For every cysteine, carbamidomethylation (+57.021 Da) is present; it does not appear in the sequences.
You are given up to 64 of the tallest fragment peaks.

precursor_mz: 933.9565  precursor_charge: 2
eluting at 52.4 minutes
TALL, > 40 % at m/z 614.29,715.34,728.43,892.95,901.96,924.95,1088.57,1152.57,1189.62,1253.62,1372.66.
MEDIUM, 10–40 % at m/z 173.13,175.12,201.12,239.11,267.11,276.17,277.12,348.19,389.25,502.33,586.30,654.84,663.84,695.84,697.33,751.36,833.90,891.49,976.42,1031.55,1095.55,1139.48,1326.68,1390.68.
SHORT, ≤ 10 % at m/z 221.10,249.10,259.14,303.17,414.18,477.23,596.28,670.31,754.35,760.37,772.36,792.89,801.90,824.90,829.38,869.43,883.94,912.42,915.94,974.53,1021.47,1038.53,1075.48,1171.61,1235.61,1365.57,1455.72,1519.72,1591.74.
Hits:
1) SLFEHTGGM[+15.9949]YPELITR | 99%
Molecular formula: C83H127N21O26S
Theoretical neutral mass: 1865.8982 Da
Error: +0.1 ppm
Protein: GTP cyclohydrolase II (SMACR_07018, A0A8S8ZCW7)
Precursor neutral mass: 1865.898 Da
Identified fragments:
1189.62: y11-CH4SO
1253.62: y11
901.96: precursor-CH4SO²⁺
1088.57: y10-CH4SO
1152.57: y10
728.43: y6
924.95: precursor-H2O²⁺
1372.66: y12-H2O
614.29: b5
715.34: b6
586.30: a5
695.84: y12²⁺
1326.68: y12-CH4SO
891.49: y7
1390.68: y12
1031.55: y9-CH4SO
663.84: y12-CH4SO²⁺
502.33: y4
276.17: y2
201.12: b2
833.90: y14²⁺
1095.55: y9
1139.48: b10
175.12: y1
697.33: b6-H2O
348.19: b3
239.11: internal HT
173.13: a2
976.42: b9
267.11: internal EH
389.25: y3
277.12: internal FE
751.36: y13-H2O²⁺
1455.72: y13-CH4SO
1519.72: y13
1075.48: b10-CH4SO
772.36: b7
414.18: internal FEH
801.90: y14-CH4SO²⁺
760.37: y13²⁺
829.38: b8
974.53: y8-CH4SO
1235.61: y11-H2O
824.90: y14-H2O²⁺
596.28: b5-H2O
477.23: b4
754.35: b7-H2O
912.42: b9-CH4SO
1591.74: b14
259.14: y2-NH3
1038.53: y8
1365.57: b12
221.10: internal HT-H2O
249.10: internal EH-H2O

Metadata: Species sampled: Sordaria macrospora. Experimental condition: strain: R19027 (wild type); genotype: wild type; genome: PRJNA391581; material: mycelium; time: 7 days; medium: BMM liquid medium; method: trypsin digestion, pH 8. Proteins were digested with trypsin.